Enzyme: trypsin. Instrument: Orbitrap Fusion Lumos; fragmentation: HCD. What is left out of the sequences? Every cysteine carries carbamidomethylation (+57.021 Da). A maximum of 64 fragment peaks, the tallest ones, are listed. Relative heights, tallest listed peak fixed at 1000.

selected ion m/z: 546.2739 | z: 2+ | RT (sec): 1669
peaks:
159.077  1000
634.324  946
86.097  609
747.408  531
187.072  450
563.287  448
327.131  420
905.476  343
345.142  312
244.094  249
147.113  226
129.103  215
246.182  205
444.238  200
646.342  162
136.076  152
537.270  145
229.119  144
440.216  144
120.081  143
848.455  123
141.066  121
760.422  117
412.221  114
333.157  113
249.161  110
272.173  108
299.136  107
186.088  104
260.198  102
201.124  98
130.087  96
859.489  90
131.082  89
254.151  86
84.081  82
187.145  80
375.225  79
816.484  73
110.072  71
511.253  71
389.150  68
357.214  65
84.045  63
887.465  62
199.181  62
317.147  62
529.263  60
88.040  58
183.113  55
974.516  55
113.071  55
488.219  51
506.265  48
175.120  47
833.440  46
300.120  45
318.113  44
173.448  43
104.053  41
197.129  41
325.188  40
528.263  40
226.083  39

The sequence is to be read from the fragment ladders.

Precursor: m/z 546.2739; charge: 2+; neutral mass: 1090.533 Da.

y ladder, read from the C-terminal end, beginning with water plus a proton (19.018):
y1 147.113: +128.095 = K
y2 246.182: +99.069 = V
y3 375.225: +129.043 = E
y4 506.265: +131.040 = M
y5 563.287: +57.022 = G
y6 634.324: +71.037 = A
y7 747.408: +113.084 = L/I
y8 848.455: +101.047 = T
y9 905.476: +57.021 = G
Difference between MH+ and the last y ion: 186.06 = maybe W, or A + D, or E + G; order not shown

The b ions, taken from the N-terminus, build up from a proton (1.007):
b 187.072: +186.065 = maybe W, or A + D, or E + G; order not shown
b 244.094: +57.022 = G
b 345.142: +101.048 = T
b 529.263: +184.121 = maybe A + L/I; order not shown

So far the sequence reads [gap 186.065]GTLAGMEVK, with masses in place of the unread parts. L stands for leucine or isoleucine, which have the same mass.

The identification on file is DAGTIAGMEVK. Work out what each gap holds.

186.065 Da is DA, whose residues add up to 186.064.
The whole peptide comes to 1090.533 Da, against 1090.533 measured.

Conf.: 0.99
Peak annotations: 84.045: immonium E-H2O, 84.081: immonium K-NH3, 86.097: immonium L/I, 88.040: a1, 104.053: immonium M, 129.103: y1-H2O, 130.087: y1-NH3, 147.113: y1, 159.077: a2, 187.072: b2, 201.124: int EV-CO, 226.083: b3-H2O, 229.119: int EV, 244.094: b3, 246.182: y2, 317.147: a4, 318.113: int GME, 327.131: b4-H2O, 345.142: b4, 357.214: y3-H2O, 375.225: y3, 389.150: int AGME, 440.216: b5-H2O, 444.238: y9-H2O++, 506.265: y4, 511.253: b6-H2O, 529.263: b6, 537.270: precursor-H2O++, 563.287: y5, 634.324: y6, 747.408: y7, 848.455: y8, 887.465: y9-H2O, 905.476: y9